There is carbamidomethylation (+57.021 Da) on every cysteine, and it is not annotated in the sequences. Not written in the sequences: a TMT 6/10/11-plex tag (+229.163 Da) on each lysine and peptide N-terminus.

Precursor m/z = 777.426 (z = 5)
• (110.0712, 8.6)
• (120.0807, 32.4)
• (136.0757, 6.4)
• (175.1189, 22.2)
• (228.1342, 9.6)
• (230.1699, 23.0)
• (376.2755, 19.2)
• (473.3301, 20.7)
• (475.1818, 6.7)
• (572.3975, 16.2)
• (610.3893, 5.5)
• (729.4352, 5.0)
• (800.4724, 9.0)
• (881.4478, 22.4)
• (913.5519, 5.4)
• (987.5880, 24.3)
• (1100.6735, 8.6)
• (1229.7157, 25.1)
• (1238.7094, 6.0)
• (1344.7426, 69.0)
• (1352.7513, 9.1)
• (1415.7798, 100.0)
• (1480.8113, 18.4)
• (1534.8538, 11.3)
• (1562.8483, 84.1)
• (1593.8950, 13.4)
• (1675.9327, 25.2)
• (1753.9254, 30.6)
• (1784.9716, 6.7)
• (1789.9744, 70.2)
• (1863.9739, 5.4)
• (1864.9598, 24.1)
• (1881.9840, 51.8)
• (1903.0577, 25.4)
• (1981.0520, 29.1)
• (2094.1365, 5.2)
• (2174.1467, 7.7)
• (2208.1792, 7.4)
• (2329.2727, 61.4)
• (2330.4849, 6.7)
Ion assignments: 175.1189 is y1, 881.4478 is y7, 1238.7094 is y8, 1352.7513 is y9, 1480.8113 is y10, 1593.8950 is y11, 1753.9254 is y12, 1881.9840 is y13, 1981.0520 is y14, 2094.1365 is y15, 2208.1792 is y16, 987.5880 is b5, 1100.6735 is b6, 1229.7157 is b7, 1344.7426 is b8, 1415.7798 is b9, 1562.8483 is b10, 1675.9327 is b11, 1789.9744 is b12, 1903.0577 is b13, 1863.9739 is y13-H2O, 1864.9598 is y13-NH3, 1534.8538 is a10, 228.1342 is int(LN), 120.0807 is imm. F, 136.0757 is imm. Y, 230.1699 is cleaved tag
Candidates, best first:
* EVKGDLEN(deam)AFLNLVQCIQNKPLYFADR: firm
Molecular formula: C167[13C]12H283N40[15N]3O50S | Calculated monoisotopic mass: 3882.0958 Da | Matched intensity: 81% | Bonds covered: 17 of 26 | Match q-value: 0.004 | Measured neutral mass: 3882.094 Da | Order not shown by the fragments: E1-D5, P21-D26

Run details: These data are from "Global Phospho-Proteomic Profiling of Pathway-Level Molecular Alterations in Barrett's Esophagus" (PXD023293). Sample origin: Homo sapiens. The sample: material: esophageal biopsy; multiplexed: Barrett's esophagus, paired adjacent normal and non-Barrett's control biopsies. Digestion of the proteins employed trypsin. MS instrument: Q Exactive HF-X. Note that fragments of known charge are reported as if singly charged.